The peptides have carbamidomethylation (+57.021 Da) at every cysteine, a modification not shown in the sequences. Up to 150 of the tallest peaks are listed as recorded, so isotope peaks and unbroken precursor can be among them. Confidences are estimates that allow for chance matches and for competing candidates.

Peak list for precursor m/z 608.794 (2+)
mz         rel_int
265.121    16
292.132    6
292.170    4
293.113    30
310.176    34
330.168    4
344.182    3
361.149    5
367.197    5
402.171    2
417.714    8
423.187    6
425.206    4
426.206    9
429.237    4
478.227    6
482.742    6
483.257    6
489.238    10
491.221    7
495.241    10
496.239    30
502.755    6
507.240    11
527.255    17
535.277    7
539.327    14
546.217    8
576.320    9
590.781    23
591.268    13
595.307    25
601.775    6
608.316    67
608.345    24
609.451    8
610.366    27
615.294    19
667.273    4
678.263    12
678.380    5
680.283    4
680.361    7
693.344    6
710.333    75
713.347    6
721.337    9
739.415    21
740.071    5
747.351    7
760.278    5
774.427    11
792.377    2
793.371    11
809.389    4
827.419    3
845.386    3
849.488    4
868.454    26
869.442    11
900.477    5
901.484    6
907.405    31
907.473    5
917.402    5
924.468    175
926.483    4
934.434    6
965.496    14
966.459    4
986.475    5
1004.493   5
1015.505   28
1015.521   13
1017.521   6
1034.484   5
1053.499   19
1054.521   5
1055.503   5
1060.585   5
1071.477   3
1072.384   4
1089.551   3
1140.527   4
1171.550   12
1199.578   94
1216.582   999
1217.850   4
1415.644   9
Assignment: YEK[hydroxyisobutyryl]DVADYK, 90%
PTMs: hydroxyisobutyrylation on K3 | Chemical formula: C55H81N11O20 | Share of listed intensity explained: 23% | Organism: Mus musculus | Precursor neutral mass: 1215.573 Da | Stretches of unproven order: Y8-K9
Fragment matches:
265.121 a2
293.113 b2
310.176 y2
425.206 y3
478.227 y4-H2O
489.238 b3-H2O
496.239 y4
507.240 b3
527.255 y8(2+)
595.307 y5
693.344 a5
710.333 y6
721.337 b5
792.377 b6
907.405 b7
924.468 y7
1053.499 y8

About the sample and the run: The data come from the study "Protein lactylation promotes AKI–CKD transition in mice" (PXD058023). The biological source of the sample is Mus musculus. Recorded for this sample: material: kidney. The peptides come from proteins digested with trypsin. The data come from timsTOF Pro. Peaks come from MaxQuant's processed lists, in which most multiply charged fragments are given as 1+.